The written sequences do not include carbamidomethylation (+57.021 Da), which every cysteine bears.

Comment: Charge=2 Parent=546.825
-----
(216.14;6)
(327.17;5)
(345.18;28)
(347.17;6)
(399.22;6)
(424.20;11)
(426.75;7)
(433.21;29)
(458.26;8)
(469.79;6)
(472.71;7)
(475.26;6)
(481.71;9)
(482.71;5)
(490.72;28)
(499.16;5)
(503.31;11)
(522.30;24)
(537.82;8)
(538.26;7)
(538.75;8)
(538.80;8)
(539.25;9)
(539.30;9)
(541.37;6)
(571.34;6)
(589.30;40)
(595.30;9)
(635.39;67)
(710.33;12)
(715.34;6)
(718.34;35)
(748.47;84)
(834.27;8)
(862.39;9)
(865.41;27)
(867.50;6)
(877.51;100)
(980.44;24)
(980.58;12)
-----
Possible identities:
* SKEILSFIR: 99%
Mods: none; Chemical formula: C50H85N13O14; Bond coverage: 5 of 8; Measured neutral mass: 1091.635 Da; Residues whose order the peaks leave open: S6-R9
Peak labels: 216.14 (b(2)), 327.17 (b(3)-18), 345.18 (b(3)), 458.26 (b(4)), 503.31 (y(8)^2), 522.30 (y(4)), 537.82 (p-18^2), 571.34 (b(5)), 635.39 (y(5)), 748.47 (y(6)), 877.51 (y(7))

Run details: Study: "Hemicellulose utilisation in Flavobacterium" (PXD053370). Source species: Flavobacterium sp. F52. Experimental condition: strain: DSM2064 (UW101); material: whole cells; medium: minimal A medium with glucose. Proteolytic enzyme: trypsin. Analysis was carried out on Orbitrap Fusion.